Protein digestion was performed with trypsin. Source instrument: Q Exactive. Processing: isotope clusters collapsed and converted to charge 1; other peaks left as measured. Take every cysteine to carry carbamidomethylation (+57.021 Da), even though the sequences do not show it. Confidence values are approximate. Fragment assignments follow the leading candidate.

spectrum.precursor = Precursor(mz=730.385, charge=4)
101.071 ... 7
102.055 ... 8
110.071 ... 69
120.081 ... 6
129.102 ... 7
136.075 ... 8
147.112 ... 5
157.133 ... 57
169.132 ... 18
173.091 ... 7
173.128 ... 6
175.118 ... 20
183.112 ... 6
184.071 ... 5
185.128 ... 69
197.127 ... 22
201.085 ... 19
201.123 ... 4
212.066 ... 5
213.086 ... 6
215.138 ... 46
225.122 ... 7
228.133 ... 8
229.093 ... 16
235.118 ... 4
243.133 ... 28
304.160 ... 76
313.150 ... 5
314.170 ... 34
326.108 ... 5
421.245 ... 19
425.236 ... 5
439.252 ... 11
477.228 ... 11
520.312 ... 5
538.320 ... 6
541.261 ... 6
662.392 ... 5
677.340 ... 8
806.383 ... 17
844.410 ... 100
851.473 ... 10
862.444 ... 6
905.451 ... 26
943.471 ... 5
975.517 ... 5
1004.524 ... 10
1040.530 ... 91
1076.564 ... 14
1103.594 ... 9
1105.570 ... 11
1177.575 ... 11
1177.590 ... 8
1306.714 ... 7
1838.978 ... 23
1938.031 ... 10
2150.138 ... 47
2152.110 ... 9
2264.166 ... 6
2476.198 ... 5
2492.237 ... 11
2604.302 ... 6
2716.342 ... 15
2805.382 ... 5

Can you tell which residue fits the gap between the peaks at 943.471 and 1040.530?
Gap of 97.059 observed, consistent with residue mass 97.053 for proline (P).

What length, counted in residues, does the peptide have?
Length: 26 residues.

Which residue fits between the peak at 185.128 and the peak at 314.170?
A difference of 129.042 is observed; it matches glutamate (E), residue mass 129.043.

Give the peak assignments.
175.118 y1 | 304.160 y2 | 844.410 y7 | 943.471 y8 | 1040.530 y9 | 1177.590 y10 | 1838.978 y16 | 1938.031 y17 | 2150.138 y19 | 2264.166 y20 | 2492.237 y22 | 185.128 b2 | 314.170 b3 | 2716.342 y24-18 | 157.133 a2 | 169.132 internal PV-28 | 173.091 internal AE-28 | 197.127 internal PV | 201.085 internal AE | 213.086 internal PD | 215.138 internal EL-28 | 225.122 internal EL-18 | 228.133 internal LN | 229.093 internal NN | 235.118 internal HP | 243.133 internal EL | 313.150 internal PSQ | 541.261 internal PSQID | 101.071 immonium Q | 102.055 immonium E | 110.071 immonium H

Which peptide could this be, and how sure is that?
1) IAELNNNPDVHGILLQHPVPSQIDER	99%

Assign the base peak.
mz=844.410; ion=y7; description=the last 7 residues (PSQIDER), charge 1+